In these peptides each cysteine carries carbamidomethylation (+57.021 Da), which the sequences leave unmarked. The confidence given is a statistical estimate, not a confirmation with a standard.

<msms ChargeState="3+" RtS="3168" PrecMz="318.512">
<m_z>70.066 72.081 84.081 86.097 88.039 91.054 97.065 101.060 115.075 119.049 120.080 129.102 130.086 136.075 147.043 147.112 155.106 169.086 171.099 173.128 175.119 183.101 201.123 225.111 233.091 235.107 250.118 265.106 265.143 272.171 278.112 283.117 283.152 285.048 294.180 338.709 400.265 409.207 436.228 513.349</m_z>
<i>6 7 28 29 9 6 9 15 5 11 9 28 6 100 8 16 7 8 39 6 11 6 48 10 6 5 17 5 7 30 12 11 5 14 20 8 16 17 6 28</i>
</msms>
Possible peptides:
* YNYLKPR - high
Mods: none
Formula: C45H68N12O11
Monoisotopic mass: 952.5131 Da
Explained intensity: 45%
Bonds covered: 5 of 6
Fragment assignments: 136.075 [immonium Y] | 272.171 [y2] | 86.097 [immonium L/I] | 513.349 [y4] | 84.081 [immonium K-17] | 250.118 [a2] | 400.265 [y3] | 278.112 [b2] | 175.119 [y1] | 338.709 [y5^2+] | 70.066 [immonium P]

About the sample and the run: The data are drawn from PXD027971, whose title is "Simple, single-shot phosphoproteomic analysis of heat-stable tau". Species listed for the study: Macaca mulatta and Rattus norvegicus. Sample conditions: material: dorsolateral prefrontal cortex; time: 7 years of age; age group: young; extract: heat-stable fraction, total lysate (unenriched). The sample was digested using trypsin. Instrument of acquisition: Q Exactive.